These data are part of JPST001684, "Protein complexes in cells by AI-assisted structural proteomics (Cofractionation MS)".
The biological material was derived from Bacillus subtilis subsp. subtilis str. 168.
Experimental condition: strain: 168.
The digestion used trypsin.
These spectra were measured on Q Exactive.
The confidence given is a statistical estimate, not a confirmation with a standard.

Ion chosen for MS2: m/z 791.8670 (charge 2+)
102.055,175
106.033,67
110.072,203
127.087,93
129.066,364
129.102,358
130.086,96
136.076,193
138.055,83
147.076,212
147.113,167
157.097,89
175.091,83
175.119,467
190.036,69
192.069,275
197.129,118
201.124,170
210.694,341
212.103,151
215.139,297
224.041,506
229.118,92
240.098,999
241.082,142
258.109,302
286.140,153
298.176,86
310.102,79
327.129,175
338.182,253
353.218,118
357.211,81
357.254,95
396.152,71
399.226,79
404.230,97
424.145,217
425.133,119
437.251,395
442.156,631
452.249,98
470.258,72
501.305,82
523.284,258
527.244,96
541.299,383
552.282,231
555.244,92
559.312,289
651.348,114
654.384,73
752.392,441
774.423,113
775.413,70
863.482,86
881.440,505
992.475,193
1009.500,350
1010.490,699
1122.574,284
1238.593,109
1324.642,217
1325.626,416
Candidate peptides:
1. EQSDIQ(deam)ETVDVYR	0.80
2. EQSDIQETVDVYR at M+1	0.15
The extra dalton could be deamidation or an isotope peak.
Precursor neutral mass: 1581.719 Da
Annotation for the leading candidate: 102.055 [a1], 136.076 [imm. Y], 175.119 [y1], 201.124 [internal TV], 229.118 [internal DI], 240.098 [b2-H2O], 241.082 [b2-NH3], 258.109 [b2], 327.129 [b3-H2O], 338.182 [y2], 437.251 [y3], 442.156 [b4-H2O], 552.282 [y4], 555.244 [b5-H2O], 651.348 [y5], 752.392 [y6], 881.440 [y7], 992.475 [y8-H2O], 1010.490 [y8], 1238.593 [y10], 1325.626 [y11]